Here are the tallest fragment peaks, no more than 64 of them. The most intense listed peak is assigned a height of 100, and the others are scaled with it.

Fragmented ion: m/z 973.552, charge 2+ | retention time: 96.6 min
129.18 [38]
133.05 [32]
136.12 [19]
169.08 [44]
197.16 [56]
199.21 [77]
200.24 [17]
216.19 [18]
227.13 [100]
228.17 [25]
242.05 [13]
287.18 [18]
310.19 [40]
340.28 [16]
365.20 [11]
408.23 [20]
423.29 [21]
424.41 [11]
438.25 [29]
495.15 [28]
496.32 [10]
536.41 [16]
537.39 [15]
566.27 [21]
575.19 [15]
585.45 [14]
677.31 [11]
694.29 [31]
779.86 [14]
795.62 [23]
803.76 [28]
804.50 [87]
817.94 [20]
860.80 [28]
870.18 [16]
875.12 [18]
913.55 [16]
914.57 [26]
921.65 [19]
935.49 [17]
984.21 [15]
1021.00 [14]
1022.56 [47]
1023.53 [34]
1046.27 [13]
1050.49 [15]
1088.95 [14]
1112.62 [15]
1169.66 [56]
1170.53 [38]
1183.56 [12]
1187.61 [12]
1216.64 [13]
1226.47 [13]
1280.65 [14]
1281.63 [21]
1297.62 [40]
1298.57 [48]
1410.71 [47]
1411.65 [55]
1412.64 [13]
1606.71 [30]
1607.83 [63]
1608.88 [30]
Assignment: LLLPVLQFSQIQASSSKS
ID confidence: 99%
Mods: none; Formula: C88H148N22O27; Share of listed intensity explained: 44%; Source protein: protein NOXP20 isoform X1 (fam114a1.L, A0A1L8HTP8); Residues: 507-524; Protein's organism: Xenopus laevis; Observed mass: 1945.089 Da; Order not fixed by the main ion series: P4-V5, Q10-I11, S15-S18
Assigned peaks:
a2	199.21
y2-H2O	216.19
b2	227.13
b3	340.28
y4	408.23
y5	495.15
y5 isotope	496.32
b5	536.41
y6	566.27
y11++	585.45
y7-NH3	677.31
y7	694.29
y9	935.49
y10	1022.56
y10 isotope	1023.53
y11	1169.66
y11 isotope	1170.53
y12-NH3	1280.65
y12	1297.62
y13	1410.71
y15	1606.71
b15-H2O	1607.83
b15-H2O isotope	1608.88

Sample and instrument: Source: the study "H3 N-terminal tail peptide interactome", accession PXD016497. The sample derives from Xenopus laevis. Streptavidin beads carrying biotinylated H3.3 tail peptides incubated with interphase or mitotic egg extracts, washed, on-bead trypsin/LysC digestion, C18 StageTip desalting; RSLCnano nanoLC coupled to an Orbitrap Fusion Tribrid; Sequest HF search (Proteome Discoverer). Recorded for this sample: material: egg extract; extract: biotinylated H3.3 N-terminal tail peptide pull-down, streptavidin beads. Protease for the digest: trypsin. Acquired with HCD fragmentation. Fragment masses are of low resolution, good to about 0.5 m/z.